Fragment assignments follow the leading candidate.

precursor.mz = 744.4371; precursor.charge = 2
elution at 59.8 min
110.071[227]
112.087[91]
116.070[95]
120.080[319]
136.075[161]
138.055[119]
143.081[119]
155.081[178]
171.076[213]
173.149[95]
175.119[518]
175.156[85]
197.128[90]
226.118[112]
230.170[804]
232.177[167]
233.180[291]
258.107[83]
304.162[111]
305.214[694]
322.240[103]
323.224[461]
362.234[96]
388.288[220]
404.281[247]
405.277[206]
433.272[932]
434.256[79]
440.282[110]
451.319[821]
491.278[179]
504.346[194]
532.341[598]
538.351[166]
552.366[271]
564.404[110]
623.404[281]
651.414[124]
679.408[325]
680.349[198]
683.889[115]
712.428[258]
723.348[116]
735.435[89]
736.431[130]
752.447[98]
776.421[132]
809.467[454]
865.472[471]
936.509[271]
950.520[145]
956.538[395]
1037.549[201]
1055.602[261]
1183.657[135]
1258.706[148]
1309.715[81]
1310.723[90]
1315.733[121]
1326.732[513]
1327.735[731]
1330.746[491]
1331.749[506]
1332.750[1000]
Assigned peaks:
120.080: imm F
258.107: int. GEA
305.214: whole tag
405.277: a1
433.272: b1
451.319: y1
504.346: a2
532.341: b2
552.366: y2
623.404: y3
651.414: a3
679.408: b3
735.435: precursor-H2O++
736.431: b4
752.447: y4
809.467: y5
865.472: b5
936.509: b6
956.538: y6
1037.549: b7
1055.602: y7
Top candidate: [TMTpro]-QVFGEATK[TMTpro]
Estimated probability: 99%
Formula: C55[13C]14H112N12[15N]4O19 | Theoretical neutral mass: 1486.8641 Da | Matched intensity: 42% | Bond coverage: 7 of 7 | Source protein: Cathepsin D (CTSD, P07339) | Residues: 177-184 | Taxon: Homo sapiens | Observed mass: 1486.860 Da

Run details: The sample was prepared from Homo sapiens. Enzymatic digestion was performed using trypsin. Instrument used: Orbitrap Exploris 480. Fragmentation used: HCD.